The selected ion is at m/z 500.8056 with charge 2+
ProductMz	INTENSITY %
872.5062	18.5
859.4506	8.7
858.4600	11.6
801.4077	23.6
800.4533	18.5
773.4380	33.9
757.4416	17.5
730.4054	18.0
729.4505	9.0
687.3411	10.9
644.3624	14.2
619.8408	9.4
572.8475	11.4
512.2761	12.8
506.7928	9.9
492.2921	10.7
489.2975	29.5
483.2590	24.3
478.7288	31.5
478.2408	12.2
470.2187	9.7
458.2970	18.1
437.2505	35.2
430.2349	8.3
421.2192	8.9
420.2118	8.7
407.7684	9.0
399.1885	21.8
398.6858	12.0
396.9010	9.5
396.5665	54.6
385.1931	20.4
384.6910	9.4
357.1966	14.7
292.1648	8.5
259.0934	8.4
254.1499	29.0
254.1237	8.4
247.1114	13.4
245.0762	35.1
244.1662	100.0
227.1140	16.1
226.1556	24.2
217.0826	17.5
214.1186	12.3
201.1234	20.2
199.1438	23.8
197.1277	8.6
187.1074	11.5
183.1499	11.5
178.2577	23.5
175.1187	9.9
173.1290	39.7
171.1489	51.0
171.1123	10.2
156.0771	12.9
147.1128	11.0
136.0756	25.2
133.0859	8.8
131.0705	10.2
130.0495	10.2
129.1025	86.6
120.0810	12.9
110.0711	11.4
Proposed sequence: KVSDLTIPK - near certain
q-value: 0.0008 | From protein: Pleckstrin homology domain-containing family G member 2 (PLEKHG2, Q9H7P9) | Taxon: Homo sapiens | Precursor neutral mass: 999.597 Da | Order not shown by the fragments: S3-D4
Fragment matches:
147.1128: y(1)
244.1662: y(2)
458.2970: y(4)
773.4380: y(7)
872.5062: y(8)
430.2349: b(4)
644.3624: b(6)
757.4416: b(7)
129.1025: y(1)-18
226.1556: y(2)-18
729.4505: a(7)
492.2921: prec-17^2+

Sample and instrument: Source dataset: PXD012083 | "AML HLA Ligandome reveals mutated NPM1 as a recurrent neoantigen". The sample was prepared from Homo sapiens. The workflow contained no protease digestion step. The spectra were recorded with HCD fragmentation.